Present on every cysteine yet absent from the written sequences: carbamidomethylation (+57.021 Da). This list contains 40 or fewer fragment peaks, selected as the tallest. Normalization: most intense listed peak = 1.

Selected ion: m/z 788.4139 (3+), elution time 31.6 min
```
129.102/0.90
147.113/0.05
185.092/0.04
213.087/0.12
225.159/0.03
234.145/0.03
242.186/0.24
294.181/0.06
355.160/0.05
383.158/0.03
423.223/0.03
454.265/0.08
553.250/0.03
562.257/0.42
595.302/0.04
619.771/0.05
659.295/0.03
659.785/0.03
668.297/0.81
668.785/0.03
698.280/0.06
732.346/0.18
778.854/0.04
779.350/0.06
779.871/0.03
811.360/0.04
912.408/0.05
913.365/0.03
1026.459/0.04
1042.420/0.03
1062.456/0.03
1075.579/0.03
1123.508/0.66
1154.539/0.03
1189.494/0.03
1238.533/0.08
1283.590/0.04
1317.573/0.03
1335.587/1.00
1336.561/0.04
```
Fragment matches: y1-18 = 129.10 | y1 = 147.11 | b2-18 = 213.09 | b11^2+ = 595.30 | y13 = 1075.58
Peptide call: [Acetyl]-STPHSDRPVAVVTGASAGIGAATAK (prob. 55%)
Neutral mass: 2362.220 Da

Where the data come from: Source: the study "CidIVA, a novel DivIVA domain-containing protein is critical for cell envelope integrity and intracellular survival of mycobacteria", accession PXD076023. Experimental condition: organism: Mycobacterium smegmatis; material: cell lysate immunoprecipitate; treatment: anti-FLAG pull-down; time: 12 h growth. Protease for the digest: trypsin. MS instrument: orbitrap | fragmentation: HCD.